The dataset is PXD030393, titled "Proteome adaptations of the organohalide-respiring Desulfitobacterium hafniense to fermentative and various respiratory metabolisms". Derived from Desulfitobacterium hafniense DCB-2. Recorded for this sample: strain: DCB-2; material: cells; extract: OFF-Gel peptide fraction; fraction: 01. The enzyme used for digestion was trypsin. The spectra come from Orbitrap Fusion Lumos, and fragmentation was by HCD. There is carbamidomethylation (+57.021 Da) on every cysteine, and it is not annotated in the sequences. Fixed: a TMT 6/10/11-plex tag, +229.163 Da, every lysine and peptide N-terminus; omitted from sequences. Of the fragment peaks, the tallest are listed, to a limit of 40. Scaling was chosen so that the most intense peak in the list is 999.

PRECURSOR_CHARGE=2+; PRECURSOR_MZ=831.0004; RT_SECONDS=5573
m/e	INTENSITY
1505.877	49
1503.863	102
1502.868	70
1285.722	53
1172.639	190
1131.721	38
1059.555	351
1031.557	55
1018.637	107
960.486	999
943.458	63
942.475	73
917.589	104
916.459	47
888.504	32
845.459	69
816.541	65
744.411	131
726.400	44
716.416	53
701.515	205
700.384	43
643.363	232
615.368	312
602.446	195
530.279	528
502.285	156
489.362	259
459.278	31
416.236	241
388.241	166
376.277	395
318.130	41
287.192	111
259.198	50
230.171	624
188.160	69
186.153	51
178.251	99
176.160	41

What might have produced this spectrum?
GENITTDVLLK (secure)

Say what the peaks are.
y1 376.277, y2 489.362, y3 602.446, y4 701.515, y5 816.541, y6 917.589, y7 1018.637, y8 1131.721, b1 287.192, b2 416.236, b3 530.279, b4 643.363, b5 744.411, b6 845.459, b7 960.486, b8 1059.555, b9 1172.639, b10 1285.722, b5-H2O 726.400, b7-H2O 942.475, b7-NH3 943.458, a1 259.198, a2 388.241, a3 502.285, a4 615.368, a5 716.416, a8 1031.557, int. TTD 318.130, cleaved tag 230.171

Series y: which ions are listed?
y1, y2, y3, y4, y5, y6, y7 and y8.

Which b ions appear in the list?
b1, b2, b3, b4, b5, b6, b7, b8, b9 and b10.

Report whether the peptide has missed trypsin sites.
None.